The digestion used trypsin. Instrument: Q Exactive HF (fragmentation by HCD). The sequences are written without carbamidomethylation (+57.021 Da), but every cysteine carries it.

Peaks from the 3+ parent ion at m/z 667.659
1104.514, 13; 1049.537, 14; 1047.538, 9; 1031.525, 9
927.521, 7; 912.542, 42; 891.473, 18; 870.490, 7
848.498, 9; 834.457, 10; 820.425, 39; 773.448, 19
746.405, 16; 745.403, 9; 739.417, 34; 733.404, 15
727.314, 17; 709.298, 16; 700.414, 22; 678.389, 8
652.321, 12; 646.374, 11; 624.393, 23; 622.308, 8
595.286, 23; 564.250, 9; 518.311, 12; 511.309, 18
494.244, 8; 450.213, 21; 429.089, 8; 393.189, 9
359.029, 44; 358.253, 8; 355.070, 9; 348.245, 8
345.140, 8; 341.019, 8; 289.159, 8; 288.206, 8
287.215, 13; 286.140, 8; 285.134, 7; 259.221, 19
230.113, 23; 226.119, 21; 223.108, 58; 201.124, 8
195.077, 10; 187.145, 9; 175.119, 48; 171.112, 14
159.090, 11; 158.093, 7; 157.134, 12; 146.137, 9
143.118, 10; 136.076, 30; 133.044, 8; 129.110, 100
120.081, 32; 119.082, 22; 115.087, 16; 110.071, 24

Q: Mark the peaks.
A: 120.08 F immonium | 136.08 Y immonium | 158.09 y1-NH3 | 171.11 a2 | 175.12 y1 | 230.11 int(GTA) | 286.14 b3 | 288.21 y2 | 518.31 y4 | 564.25 b5 | 646.37 y5 | 709.30 b6-H2O | 727.31 b6 | 733.40 y6 | 891.47 y8 | 1031.53 y10-H2O | 1049.54 y10

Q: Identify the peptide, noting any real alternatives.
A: TPSFMYPQGTASSQMVLR
Confidence: 99%

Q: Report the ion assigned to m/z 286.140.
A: The peak at m/z 286.140 belongs to b3, i.e. the first 3 residues (TPS), charge 1+.

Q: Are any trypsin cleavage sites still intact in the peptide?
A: No, none.